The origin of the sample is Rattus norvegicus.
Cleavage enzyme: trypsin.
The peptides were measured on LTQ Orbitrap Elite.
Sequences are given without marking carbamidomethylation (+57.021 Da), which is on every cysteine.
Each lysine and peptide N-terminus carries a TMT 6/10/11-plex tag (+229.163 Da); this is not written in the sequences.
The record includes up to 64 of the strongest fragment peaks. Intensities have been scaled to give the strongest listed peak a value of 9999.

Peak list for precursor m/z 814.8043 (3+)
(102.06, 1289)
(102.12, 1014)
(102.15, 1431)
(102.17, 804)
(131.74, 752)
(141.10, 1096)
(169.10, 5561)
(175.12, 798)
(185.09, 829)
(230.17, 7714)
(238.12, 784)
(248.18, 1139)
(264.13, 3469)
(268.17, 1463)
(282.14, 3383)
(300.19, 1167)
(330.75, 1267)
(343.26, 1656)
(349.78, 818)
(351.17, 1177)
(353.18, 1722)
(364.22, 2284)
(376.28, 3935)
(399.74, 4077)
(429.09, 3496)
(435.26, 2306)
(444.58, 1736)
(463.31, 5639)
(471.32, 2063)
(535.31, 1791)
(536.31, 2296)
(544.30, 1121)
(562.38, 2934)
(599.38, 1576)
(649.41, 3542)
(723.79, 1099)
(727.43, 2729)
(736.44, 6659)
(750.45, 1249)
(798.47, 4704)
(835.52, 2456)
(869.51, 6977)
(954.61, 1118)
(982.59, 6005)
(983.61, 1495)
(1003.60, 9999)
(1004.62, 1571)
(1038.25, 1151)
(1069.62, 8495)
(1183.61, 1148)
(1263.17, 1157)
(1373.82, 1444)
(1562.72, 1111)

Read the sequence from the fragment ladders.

At charge 3+, a precursor m/z of 814.8043 gives a neutral mass of 2441.391 Da.

y ladder (C-terminus first), start = water + proton (19.018):
y1 376.28: +357.26 = K(+229.16)
y2 463.31: +87.03 = S
y3 562.38: +99.07 = V
y4 649.41: +87.03 = S
y5 736.44: +87.03 = S
y? 1003.60: +267.16 = residues left unassigned
Whole peptide (MH+) minus the last y ion: 1438.80 = residues left unassigned

The b series is read from the N-terminus and starts from a proton (1.007):
b1 343.26: +342.25 = L/I with the terminal +229.16
b2 471.32: +128.06 = Q
b3 599.38: +128.06 = Q
b4 727.43: +128.05 = Q
b5 798.47: +71.04 = A
b6 869.51: +71.04 = A
b7 982.59: +113.08 = L/I
b8 1069.62: +87.03 = S

Between the cleavages of b 1069.62 and y 1003.60, by the precursor mass: 370.19 = residues left unassigned

Result: LQQQAALS[gap 370.19][gap 267.16]SSVSK, incomplete where a mass is shown. Mass does not tell L from I, so L stands for either.

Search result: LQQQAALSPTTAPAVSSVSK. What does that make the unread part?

PTTA accounts for the 370.19 gap (calc. 370.185).
PAV accounts for the 267.16 gap (calc. 267.158).
The whole peptide comes to 2441.390 Da, against 2441.391 measured.

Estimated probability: 99%
Peak annotations: {"1003.60": "y8", "1069.62": "b8", "230.17": "cleaved tag", "869.51": "b6", "736.44": "y5", "982.59": "b7", "463.31": "y2", "169.10": "internal-AP", "798.47": "b5", "376.28": "y1", "649.41": "y4", "562.38": "y3", "727.43": "b4", "471.32": "b2", "343.26": "b1", "599.38": "b3", "268.17": "internal-PAV", "141.10": "internal-AP-CO", "185.09": "internal-SP"}